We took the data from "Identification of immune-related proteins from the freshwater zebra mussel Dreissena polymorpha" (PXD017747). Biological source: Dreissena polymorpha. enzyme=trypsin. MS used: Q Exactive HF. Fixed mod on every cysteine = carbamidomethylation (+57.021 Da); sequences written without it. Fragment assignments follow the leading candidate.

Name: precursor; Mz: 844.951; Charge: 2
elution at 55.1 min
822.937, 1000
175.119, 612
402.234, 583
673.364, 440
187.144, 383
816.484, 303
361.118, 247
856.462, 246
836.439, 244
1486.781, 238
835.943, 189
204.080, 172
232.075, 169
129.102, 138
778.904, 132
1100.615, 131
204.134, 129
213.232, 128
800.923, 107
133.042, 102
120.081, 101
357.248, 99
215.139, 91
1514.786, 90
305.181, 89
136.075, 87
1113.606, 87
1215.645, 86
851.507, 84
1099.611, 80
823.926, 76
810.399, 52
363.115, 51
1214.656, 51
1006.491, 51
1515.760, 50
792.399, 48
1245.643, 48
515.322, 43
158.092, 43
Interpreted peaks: none
Leading candidate: no peptide assigned